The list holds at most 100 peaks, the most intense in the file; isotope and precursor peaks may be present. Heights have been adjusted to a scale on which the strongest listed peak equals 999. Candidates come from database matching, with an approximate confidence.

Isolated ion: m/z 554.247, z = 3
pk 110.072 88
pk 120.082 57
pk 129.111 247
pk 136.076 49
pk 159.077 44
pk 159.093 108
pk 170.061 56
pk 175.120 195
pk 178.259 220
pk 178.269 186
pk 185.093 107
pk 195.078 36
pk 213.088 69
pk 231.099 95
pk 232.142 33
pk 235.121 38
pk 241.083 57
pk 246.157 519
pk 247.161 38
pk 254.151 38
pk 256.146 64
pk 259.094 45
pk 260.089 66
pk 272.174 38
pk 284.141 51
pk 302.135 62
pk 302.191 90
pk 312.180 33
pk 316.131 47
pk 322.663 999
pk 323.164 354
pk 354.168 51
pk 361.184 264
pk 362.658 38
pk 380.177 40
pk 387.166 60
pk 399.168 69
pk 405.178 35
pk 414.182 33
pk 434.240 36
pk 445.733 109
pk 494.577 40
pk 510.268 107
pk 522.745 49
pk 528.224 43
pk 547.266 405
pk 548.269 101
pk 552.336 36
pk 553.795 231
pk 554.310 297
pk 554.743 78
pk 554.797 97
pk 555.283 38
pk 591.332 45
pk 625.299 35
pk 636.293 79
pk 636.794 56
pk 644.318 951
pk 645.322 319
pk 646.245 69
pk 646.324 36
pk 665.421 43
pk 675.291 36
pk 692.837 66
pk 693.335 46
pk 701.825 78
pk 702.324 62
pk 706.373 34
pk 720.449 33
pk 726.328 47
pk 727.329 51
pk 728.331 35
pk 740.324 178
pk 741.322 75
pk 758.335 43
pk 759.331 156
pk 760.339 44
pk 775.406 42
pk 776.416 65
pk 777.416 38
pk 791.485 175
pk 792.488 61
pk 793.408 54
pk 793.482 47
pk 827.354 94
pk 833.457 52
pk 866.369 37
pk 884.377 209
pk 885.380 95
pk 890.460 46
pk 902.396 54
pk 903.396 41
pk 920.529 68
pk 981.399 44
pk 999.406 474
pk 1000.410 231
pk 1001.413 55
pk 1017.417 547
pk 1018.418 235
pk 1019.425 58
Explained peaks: 175.120: y1, 246.157: y2, 361.184: y3, 547.266: y4, 644.318: y5, 322.663: y5++, 380.177: y6++, 701.825: y12++, 259.094: b2, 758.335: b6, 902.396: b8, 1017.417: b9, 241.083: b2-H2O, 354.168: b3-H2O, 510.268: b4-H2O, 625.299: b5-H2O, 740.324: b6-H2O, 827.354: b7-H2O, 414.182: b7-H2O++, 884.377: b8-H2O, 999.406: b9-H2O, 231.099: a2, 185.093: DP-CO internal, 213.088: DP internal, 256.146: PW-CO internal, 260.089: DSG internal, 284.141: PW internal, 387.166: RDD internal, 399.168: DPW internal, 159.093: imm(W), 247.161: y2 isotope, 323.164: y5++ isotope, 548.269: y4 isotope, 645.322: y5 isotope, 646.324: y5 2nd isotope, 702.324: y12++ isotope, 741.322: b6-H2O isotope, 885.380: b8-H2O isotope, 903.396: b8 isotope, 1000.410: b9-H2O isotope, 1001.413: b9-H2O 2nd isotope, 1018.418: b9 isotope, 1019.425: b9 2nd isotope
Best match: EELRDDSGDPWDAR
Assignment confidence: 0.99
Alternatives: nothing close
Mods: none; Elemental formula: C68H101N21O28; Calculated mass: 1659.7125 Da; Explained intensity: 66%; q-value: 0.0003; Species: Rhizobium etli; Order not fixed by the main ion series: L3-D6, S7-G8

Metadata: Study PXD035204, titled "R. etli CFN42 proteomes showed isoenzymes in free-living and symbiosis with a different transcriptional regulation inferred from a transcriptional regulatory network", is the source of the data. Species: Rhizobium etli CFN 42. Proteins were cut into peptides with trypsin. The instrument in this experiment was LTQ; ions were fragmented by HCD.